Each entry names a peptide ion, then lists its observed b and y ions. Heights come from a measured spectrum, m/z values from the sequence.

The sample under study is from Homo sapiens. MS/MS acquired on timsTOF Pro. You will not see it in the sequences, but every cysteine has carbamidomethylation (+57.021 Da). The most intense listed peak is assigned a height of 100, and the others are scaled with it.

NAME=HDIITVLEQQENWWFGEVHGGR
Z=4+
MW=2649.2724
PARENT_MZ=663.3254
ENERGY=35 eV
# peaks
253.093 Th, 67.2 b2
340.192 Th, 48.4 b6 2+
356.180 Th, 75.0 y7 2+
426.221 Th, 43.8 y4
429.714 Th, 90.6 y8 2+
461.256 Th, 100.0 b8 2+
479.261 Th, 43.8 b4
525.285 Th, 52.3 b9 2+
580.309 Th, 54.7 b5
615.794 Th, 63.3 y10 2+
654.332 Th, 28.9 y6
672.815 Th, 43.0 y11 2+
679.377 Th, 7.0 b6
711.353 Th, 41.4 y7
737.337 Th, 22.7 y12 2+
792.461 Th, 35.9 b7
801.366 Th, 32.0 y13 2+
858.422 Th, 99.2 y8
921.504 Th, 43.0 b8
1044.501 Th, 78.9 y9
1306.664 Th, 79.7 b11
//

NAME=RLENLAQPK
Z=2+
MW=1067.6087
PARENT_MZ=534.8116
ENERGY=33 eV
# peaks
270.192 Th, 63.7 b2
670.388 Th, 81.4 y6
697.399 Th, 51.3 b6
799.431 Th, 100.0 y7
912.515 Th, 69.0 y8
//

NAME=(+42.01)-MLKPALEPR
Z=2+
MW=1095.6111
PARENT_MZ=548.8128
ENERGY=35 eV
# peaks
272.172 Th, 2.4 y2
287.142 Th, 7.5 b2
514.298 Th, 27.0 y4
585.336 Th, 41.5 y5
682.388 Th, 100.0 y6
810.483 Th, 12.3 y7
825.454 Th, 16.0 b7
923.567 Th, 14.2 y8
//

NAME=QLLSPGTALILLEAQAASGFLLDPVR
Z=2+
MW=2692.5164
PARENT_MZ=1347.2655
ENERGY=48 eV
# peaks
355.234 Th, 83.3 b3
371.240 Th, 69.3 y3
486.267 Th, 100.0 y4
859.504 Th, 52.6 y7
881.509 Th, 89.5 b9
916.525 Th, 36.8 y8
994.593 Th, 71.9 b10
1003.557 Th, 21.9 y9
1273.690 Th, 17.5 y12
1349.804 Th, 46.5 b13
//

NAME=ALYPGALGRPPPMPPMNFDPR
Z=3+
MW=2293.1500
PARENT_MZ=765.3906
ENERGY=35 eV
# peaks
272.172 Th, 100.0 y2
648.310 Th, 77.4 y5
876.403 Th, 9.7 y7
973.990 Th, 52.7 y18 2+
1201.549 Th, 55.9 y10
1395.655 Th, 52.7 y12
//

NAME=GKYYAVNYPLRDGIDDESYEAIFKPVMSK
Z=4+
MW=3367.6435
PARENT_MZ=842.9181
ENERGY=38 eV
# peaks
349.187 Th, 41.0 b3
510.799 Th, 100.0 y9 2+
512.250 Th, 60.9 b4
561.307 Th, 72.4 y5
575.320 Th, 62.8 y10 2+
583.287 Th, 34.0 b5
682.356 Th, 41.0 b6
689.401 Th, 16.0 y6
836.470 Th, 5.8 y7
936.458 Th, 53.2 y16 2+
949.554 Th, 24.4 y8
985.468 Th, 11.5 b17 2+
1020.591 Th, 26.3 y9
1022.483 Th, 52.6 y18 2+
1028.984 Th, 64.7 b18 2+
1175.037 Th, 24.4 b20 2+
1205.602 Th, 35.9 y21 2+
1210.556 Th, 64.1 b21 2+
//

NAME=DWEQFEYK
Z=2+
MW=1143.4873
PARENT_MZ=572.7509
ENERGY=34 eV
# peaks
302.114 Th, 64.5 b2
310.176 Th, 100.0 y2
439.219 Th, 14.0 y3
559.215 Th, 65.6 b4
586.287 Th, 86.0 y4
714.346 Th, 83.9 y5
843.388 Th, 24.7 y6
//

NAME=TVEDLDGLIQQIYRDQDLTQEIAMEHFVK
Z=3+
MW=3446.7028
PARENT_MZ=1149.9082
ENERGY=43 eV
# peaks
445.193 Th, 61.8 b4
530.309 Th, 56.5 y4
666.834 Th, 64.1 y11 2+
673.304 Th, 56.5 b6
723.376 Th, 37.4 y12 2+
730.325 Th, 55.0 b7
790.392 Th, 31.3 y6
843.409 Th, 100.0 b8
844.919 Th, 64.9 y14 2+
1103.555 Th, 63.4 y9
1109.055 Th, 71.0 b19 2+
1118.557 Th, 46.6 y18 2+
1173.085 Th, 38.9 b20 2+
1182.586 Th, 57.3 y19 2+
1560.773 Th, 22.9 y13
//